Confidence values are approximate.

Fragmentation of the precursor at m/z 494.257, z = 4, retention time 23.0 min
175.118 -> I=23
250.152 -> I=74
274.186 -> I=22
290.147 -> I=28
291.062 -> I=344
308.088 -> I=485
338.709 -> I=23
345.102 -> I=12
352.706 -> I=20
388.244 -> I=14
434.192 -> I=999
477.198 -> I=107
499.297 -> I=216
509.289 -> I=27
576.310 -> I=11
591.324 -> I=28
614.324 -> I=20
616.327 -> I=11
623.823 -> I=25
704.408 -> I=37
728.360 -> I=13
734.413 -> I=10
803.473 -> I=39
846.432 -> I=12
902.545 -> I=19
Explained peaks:
y1+ 175.118
y2+ 274.186
y4+ 499.297
y4++ 250.152
y5+ 614.324
y6+ 728.360
b5+ 591.324
b6+ 704.408
b6++ 352.706
b7+ 803.473
b8+ 902.545
b9++ 509.289
b11++ 623.823
int DND 345.102
int PDHLI 576.310
First choice: KPDHLIVVDNDNDPQVR
Reliability: high, 99%
Modified residues: none; Chemical formula: C84H136N26O29; Calculated mass: 1972.9967 Da; Explained intensity: 22%; Backbone bonds with an ion: 10 of 16; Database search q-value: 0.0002; Precursor neutral mass: 1972.999 Da; Stretches of unproven order: K1-L5, N10-D11, P14-Q15

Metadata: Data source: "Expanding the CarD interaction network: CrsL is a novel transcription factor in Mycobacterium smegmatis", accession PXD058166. Source organism: Mycolicibacterium smegmatis. Sample conditions: material: cells; genotype: wild type (untagged); time: stationary phase (24 h); medium: Middlebrook 7H9 with 0.2% glycerol and 0.05% Tween 80; extract: anti-FLAG immunoprecipitation eluate. Protease for the digest: trypsin. Spectra from Orbitrap Fusion Lumos, fragmentation method HCD.